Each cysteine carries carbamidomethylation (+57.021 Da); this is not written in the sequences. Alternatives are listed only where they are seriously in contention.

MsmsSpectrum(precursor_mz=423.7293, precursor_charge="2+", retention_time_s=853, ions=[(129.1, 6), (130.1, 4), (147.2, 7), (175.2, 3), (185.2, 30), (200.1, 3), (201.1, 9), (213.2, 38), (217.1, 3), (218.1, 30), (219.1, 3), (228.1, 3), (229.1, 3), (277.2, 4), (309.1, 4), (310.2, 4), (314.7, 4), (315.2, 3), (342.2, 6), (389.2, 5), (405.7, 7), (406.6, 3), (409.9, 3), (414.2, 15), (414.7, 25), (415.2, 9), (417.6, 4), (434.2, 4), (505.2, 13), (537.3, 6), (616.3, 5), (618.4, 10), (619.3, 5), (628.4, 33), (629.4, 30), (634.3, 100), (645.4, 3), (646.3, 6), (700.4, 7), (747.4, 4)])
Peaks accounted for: 129.1 [y1-18], 147.2 [y1], 185.2 [a2], 200.1 [y2-18], 201.1 [y2-17], 213.2 [b2], 218.1 [y2], 315.2 [y3-18], 342.2 [b3], 414.7 [precursor-18^2], 434.2 [y4], 505.2 [y5], 616.3 [y6-18], 634.3 [y6], 700.4 [b7], 747.4 [y7]
Candidates:
- VIEATDAK | confident
Bonds covered: 6 of 7; Species: Prymnesium parvum; Neutral mass: 845.444 Da; Residues whose order the peaks leave open: T5-D6

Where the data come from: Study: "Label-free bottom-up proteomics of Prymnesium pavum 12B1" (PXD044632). The biological source of the sample is Prymnesium parvum. Conditions of this sample: strain: 12B1; material: lyophilized cell pellet; extract: tryptic peptides (urea/SDS lysate). Proteins were subjected to digestion with trypsin. Instrument and fragmentation method: Orbitrap Fusion, CID. Low-resolution MS/MS; allow 0.5 m/z on fragment masses.